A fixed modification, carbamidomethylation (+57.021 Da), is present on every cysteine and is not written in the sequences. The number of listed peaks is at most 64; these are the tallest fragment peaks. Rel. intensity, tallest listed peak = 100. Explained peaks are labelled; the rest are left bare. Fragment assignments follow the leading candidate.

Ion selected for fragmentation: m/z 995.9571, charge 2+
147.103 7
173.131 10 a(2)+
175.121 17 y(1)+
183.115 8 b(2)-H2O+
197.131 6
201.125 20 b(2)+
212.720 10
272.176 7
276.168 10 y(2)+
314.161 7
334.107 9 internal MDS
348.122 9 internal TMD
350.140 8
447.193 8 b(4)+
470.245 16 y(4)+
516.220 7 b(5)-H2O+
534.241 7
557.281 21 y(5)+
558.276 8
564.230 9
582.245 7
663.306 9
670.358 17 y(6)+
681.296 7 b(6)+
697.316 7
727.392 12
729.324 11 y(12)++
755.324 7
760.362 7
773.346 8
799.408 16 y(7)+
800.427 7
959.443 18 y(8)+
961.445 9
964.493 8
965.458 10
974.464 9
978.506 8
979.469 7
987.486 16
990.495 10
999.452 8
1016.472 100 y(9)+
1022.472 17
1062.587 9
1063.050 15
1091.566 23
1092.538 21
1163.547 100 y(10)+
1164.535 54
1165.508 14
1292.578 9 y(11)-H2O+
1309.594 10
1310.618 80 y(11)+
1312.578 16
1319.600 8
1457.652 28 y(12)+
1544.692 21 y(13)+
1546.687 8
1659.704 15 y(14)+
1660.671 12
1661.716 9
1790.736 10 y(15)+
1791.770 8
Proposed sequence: VTMDSFFFGCELSGHTR
Probability correct: 0.99
Next best: n/a
Modifications: only the fixed ones | Matched intensity: 56% | Bonds covered: 14 of 16 | Species: Homo sapiens | Order not shown by the fragments: V1-T2, G14-H15

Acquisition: Taxonomy: Homo sapiens. Conditions of this sample: strain: HK-2; material: cells. Digested with trypsin. Spectra were acquired by HCD fragmentation; the instrument was Q Exactive.